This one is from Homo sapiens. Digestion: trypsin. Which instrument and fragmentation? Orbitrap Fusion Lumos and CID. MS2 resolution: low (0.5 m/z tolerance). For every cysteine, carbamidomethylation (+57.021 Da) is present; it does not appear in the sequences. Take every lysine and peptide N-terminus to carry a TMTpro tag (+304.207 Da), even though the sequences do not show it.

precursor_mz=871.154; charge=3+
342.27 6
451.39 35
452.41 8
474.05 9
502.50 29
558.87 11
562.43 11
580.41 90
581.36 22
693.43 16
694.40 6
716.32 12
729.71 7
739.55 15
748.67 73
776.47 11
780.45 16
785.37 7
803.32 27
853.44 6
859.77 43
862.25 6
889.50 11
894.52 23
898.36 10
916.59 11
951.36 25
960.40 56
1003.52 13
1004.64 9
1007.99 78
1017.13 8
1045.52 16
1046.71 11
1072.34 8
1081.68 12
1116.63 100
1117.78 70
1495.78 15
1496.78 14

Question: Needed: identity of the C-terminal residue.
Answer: K (lysine).

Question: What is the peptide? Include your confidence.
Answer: TLQELGGLPEDFLNSLEK
Assignment confidence: secure

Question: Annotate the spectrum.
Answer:
m/z 451.39: y1
m/z 580.41: y2
m/z 693.43: y3
m/z 780.45: y4
m/z 894.52: y5
m/z 1495.78: y10
m/z 748.67: y10(2+)
m/z 862.25: y13(2+)
m/z 776.47: b4
m/z 889.50: b5
m/z 474.05: b6(2+)
m/z 1003.52: b7
m/z 502.50: b7(2+)
m/z 1116.63: b8
m/z 558.87: b8(2+)
m/z 729.71: b11(2+)
m/z 803.32: b12(2+)
m/z 859.77: b13(2+)
m/z 916.59: b14(2+)
m/z 960.40: b15(2+)
m/z 562.43: y2-H2O
m/z 739.55: y10-H2O(2+)
m/z 1007.99: b16-H2O(2+)
m/z 1072.34: b17-H2O(2+)
m/z 452.41: y1 13C
m/z 581.36: y2 13C
m/z 694.40: y3 13C
m/z 1004.64: b7 13C
m/z 1117.78: b8 13C
m/z 1496.78: y10 13C

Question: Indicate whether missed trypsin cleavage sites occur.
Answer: Missed cleavages: none.